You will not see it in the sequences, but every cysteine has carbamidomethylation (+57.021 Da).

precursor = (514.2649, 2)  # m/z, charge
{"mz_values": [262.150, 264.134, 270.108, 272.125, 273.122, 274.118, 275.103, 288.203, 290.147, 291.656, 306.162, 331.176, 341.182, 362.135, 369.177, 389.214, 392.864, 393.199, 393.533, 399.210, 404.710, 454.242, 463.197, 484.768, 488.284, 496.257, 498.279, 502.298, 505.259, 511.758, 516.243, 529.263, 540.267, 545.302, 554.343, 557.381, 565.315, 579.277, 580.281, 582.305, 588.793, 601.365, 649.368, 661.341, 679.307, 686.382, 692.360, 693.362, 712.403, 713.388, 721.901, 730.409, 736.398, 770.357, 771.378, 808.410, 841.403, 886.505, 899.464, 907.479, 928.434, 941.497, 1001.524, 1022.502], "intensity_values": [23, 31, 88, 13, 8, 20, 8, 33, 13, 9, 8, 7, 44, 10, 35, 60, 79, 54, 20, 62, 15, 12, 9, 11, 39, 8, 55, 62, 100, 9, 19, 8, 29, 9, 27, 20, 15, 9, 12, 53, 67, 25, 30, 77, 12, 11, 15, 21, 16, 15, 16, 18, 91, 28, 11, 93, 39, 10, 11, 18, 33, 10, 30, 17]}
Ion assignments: 290.147 = y2+ | 389.214 = y3+ | 502.298 = y4+ | 649.368 = y5+ | 736.398 = y6+ | 899.464 = y7+ | 273.122 = y2-NH3+ | 274.118 = b2-H2O+ | 275.103 = b2-NH3+ | 362.135 = b3-NH3+ | 264.134 = a2+ | 505.259 = parent-H2O++
Putative peptide: QYSFIVDR, 99%
Formula: C47H70N12O14
Calculated mass: 1026.5134 Da
Precursor mass error: +1.8 ppm
Cleavages seen: 6 of 7
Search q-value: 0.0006
Looks chimeric with: EAYPGDVFYVHSR (3+), giving 262.150 = y2+ | 399.210 = y3+ | 498.279 = y4+ | 661.341 = y5+ | 808.410 = y6+ | 907.479 = y7+ | 1022.502 = y8+

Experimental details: The specimen is from Myxococcus xanthus DK 1622. The sample: strain: DK1622 background; material: cells. Digestion: trypsin. Instrument: Orbitrap Exploris 480 (fragmentation by HCD).